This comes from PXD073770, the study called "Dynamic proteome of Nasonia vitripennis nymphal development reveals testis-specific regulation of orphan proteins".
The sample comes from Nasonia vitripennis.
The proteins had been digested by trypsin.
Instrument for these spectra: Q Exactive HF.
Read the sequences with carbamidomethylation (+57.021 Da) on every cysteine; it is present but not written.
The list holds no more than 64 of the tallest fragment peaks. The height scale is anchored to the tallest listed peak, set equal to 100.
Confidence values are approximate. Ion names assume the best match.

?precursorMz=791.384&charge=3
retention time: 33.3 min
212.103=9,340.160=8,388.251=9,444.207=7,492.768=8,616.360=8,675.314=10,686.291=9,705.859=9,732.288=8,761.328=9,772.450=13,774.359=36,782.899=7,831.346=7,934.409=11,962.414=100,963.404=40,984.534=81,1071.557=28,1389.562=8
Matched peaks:
m/z 962.414: b9
m/z 984.534: y9
m/z 1071.557: y10
m/z 772.450: y7
m/z 934.409: a9
m/z 686.291: b13-NH3++
m/z 761.328: b7
m/z 388.251: y3
m/z 212.103: internal-NP
m/z 705.859: y13++
m/z 616.360: y5
m/z 492.768: y9++
m/z 340.160: internal-PNQ
m/z 831.346: b8-NH3
Best hit: TRDETASSNPNQSPDGVVELQK
Reliability: 0.90
Chemical formula: C96H158N30O40
Matched intensity: 73%
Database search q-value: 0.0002
Residues the ladder does not order: T1-S7, S8-N9, P10-Q12, P14-D15, G16-V17, V18-E19, L20-K22